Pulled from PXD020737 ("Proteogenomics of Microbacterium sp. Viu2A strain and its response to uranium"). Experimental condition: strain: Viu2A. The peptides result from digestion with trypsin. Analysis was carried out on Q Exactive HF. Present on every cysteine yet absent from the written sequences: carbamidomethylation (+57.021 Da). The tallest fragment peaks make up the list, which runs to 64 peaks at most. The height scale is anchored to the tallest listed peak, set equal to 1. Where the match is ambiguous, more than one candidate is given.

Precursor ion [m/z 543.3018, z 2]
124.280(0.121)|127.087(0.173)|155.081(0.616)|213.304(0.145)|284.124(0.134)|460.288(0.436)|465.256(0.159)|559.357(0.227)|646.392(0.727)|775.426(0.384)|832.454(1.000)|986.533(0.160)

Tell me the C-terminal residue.
R = arginine.

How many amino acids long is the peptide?
It has 11 residues.

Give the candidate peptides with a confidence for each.
  VGPGESVATLR - very high, 99%

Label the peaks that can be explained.
460.288: y4 | 559.357: y5 | 646.392: y6 | 775.426: y7 | 832.454: y8 | 465.256: y9²⁺ | 986.533: y10 | 127.087: GP-CO internal | 155.081: GP internal | 284.124: PGE internal

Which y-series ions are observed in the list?
y4, y5, y6, y7, y8, y9 and y10.

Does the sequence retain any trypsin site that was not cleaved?
None.

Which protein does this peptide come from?
Trehalose 6-phosphate phosphatase (otsB, A0AAD3X4K7, Microbacterium maritypicum), residues 232 to 242.